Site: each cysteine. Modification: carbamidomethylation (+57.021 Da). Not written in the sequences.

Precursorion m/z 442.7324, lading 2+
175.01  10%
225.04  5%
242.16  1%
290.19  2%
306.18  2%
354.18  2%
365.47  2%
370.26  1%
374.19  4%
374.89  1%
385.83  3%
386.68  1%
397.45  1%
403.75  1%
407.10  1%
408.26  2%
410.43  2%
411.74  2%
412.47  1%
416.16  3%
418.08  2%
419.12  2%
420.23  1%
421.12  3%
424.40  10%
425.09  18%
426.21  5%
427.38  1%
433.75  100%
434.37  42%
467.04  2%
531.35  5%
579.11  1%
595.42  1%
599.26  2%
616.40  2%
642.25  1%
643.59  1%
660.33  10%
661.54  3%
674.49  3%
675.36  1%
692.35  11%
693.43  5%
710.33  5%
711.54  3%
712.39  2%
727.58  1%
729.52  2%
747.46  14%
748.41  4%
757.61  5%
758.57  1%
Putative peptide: HSELKDR [99%]
Mods: none | Molecular formula: C36H61N13O13 | Mass error: -1.1 ppm | Share of listed intensity explained: 54% | Bonds covered: 4 of 6 | Taxon: Mus musculus
Identified fragments: p-H2O++ = 433.75, y6 = 747.46, b6-H2O = 692.35, y5 = 660.33, y1 = 175.01, b2 = 225.04, y4 = 531.35, b6 = 710.33, y6++ = 374.19, y6 isotope = 748.41

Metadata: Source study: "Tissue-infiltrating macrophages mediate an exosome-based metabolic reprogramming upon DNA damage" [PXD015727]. The origin of the sample is Mus musculus. Protein digestion was performed with trypsin. Measured on LTQ Orbitrap. Expect fragment mass errors of up to 0.5 m/z.